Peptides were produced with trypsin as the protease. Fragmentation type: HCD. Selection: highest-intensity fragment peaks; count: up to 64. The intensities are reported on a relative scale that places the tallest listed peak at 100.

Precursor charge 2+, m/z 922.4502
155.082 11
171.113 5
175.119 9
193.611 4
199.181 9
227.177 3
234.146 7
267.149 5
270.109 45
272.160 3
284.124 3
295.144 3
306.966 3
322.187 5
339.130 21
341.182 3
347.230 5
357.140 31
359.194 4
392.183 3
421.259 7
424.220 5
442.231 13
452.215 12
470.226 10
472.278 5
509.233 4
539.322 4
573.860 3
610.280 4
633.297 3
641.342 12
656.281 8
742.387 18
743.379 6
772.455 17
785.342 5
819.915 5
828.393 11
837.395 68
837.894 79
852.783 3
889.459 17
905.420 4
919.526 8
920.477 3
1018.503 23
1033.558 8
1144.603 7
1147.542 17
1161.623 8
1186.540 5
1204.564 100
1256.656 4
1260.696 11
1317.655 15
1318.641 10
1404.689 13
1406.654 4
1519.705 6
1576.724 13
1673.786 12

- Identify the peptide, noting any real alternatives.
  AVPGDSIGEEFTGYVFR (confidence 0.99)

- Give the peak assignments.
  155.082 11 PG internal
171.113 5 b(2)
175.119 9 y(1)
193.611 4 none
199.181 9 none
227.177 3 none
234.146 7 none
267.149 5 none
270.109 45 PGD internal
272.160 3 none
284.124 3 none
295.144 3 none
306.966 3 none
322.187 5 y(2)
339.130 21 none
341.182 3 none
347.230 5 none
357.140 31 PGDS internal
359.194 4 none
392.183 3 none
421.259 7 y(3)
424.220 5 none
442.231 13 none
452.215 12 none
470.226 10 PGDSI internal
472.278 5 none
509.233 4 b(6)-H2O
539.322 4 none
573.860 3 none
610.280 4 none
633.297 3 none
641.342 12 y(5)
656.281 8 none
742.387 18 y(6)
743.379 6 none
772.455 17 none
785.342 5 none
819.915 5 none
828.393 11 y(15)-H2O 2+
837.395 68 y(15) 2+
837.894 79 y(15) 2+ isotope
852.783 3 none
889.459 17 y(7)
905.420 4 none
919.526 8 none
920.477 3 none
1018.503 23 y(8)
1033.558 8 none
1144.603 7 none
1147.542 17 y(9)
1161.623 8 none
1186.540 5 y(10)-H2O
1204.564 100 y(10)
1256.656 4 none
1260.696 11 none
1317.655 15 y(11)
1318.641 10 none
1404.689 13 y(12)
1406.654 4 none
1519.705 6 y(13)
1576.724 13 y(14)
1673.786 12 y(15)

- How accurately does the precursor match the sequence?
  Theoretical m/z = 922.4467, thus error = +3.8 ppm.